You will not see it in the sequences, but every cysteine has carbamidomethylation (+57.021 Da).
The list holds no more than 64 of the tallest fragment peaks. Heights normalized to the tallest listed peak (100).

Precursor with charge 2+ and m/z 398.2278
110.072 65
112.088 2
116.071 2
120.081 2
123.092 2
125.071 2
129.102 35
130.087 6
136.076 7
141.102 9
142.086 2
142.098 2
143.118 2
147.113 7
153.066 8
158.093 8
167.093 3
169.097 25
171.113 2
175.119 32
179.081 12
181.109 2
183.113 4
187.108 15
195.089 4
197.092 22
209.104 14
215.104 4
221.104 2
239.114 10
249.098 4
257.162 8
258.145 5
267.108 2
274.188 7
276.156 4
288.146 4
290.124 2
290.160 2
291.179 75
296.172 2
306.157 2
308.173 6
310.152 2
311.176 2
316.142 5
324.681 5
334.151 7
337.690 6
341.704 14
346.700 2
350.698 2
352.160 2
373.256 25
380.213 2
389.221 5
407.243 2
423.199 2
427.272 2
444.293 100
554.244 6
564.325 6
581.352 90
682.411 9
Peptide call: [Acetyl]-ATHAVVR - good, 90%
Formula: C34H58N12O10
Error: +1.5 ppm
Matched intensity: 73%
Backbone bonds with an ion: 6 of 6
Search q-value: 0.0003
Protein's organism: Homo sapiens
Neutral mass: 794.441 Da
Order not fixed by the main ion series: none
Peak annotations:
110.072 imm. H
112.088 imm. R-NH3
143.118 internal-AV-CO
158.093 y1-NH3
171.113 internal-AV
175.119 y1
181.109 internal-HA-CO
187.108 a2
197.092 b2-H2O
209.104 internal-HA
215.104 b2
221.104 internal-TH-H2O
239.114 internal-TH
257.162 y2-NH3
274.188 y2
291.179 y5(2+)
308.173 internal-HAV
310.152 internal-THA
334.151 b3-H2O
341.704 y6(2+)
352.160 b3
373.256 y3
389.221 prec-H2O(2+)
407.243 internal-HAVV
423.199 b4
427.272 y4-NH3
444.293 y4
564.325 y5-NH3
581.352 y5

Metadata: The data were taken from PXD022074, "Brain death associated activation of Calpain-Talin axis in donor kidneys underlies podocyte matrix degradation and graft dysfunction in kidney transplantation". The origin of the sample is Homo sapiens. Sample conditions: run type: fraction series; material: kidney cortex biopsy, pooled; fraction: gel slice 16. The protease here was trypsin. The peptides were measured on Q Exactive HF.